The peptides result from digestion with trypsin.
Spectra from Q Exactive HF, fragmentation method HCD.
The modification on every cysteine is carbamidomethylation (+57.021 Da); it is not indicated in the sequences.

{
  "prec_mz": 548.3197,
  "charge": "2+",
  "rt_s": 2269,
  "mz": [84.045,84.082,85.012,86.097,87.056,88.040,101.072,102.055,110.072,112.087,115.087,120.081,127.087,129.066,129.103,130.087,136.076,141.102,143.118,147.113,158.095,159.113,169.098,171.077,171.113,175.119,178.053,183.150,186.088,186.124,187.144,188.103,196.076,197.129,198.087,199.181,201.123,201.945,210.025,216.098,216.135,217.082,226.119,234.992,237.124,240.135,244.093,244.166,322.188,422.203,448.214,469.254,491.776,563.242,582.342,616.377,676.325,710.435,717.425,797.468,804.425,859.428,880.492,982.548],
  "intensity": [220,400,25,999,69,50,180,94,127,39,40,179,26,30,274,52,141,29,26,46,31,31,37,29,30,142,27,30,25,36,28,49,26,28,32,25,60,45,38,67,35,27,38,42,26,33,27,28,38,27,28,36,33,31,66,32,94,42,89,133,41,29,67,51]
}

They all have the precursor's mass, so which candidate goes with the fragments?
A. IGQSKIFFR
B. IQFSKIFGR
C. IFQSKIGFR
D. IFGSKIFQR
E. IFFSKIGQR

Candidate A, IGQSKIFFR. How many b and y ions does each candidate match? 9 for A, 4 for B, 5 for C, 3 for D and 3 for E.

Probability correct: 99%
Matched peaks: y1 +R (175.119); y2 +F (322.188); y3 +F (469.254); y4 +I (582.342); y5 +K (710.435); y6 +S (797.468); y8 +GQ (982.548); y8++ (491.776); b2 +IG (171.113); y1-NH3 (158.095); a2 (143.118); imm Q-NH3 (84.045); imm K-NH3 (84.082); imm L/I (86.097); imm Q (101.072); imm R-NH3 (112.087); imm F (120.081)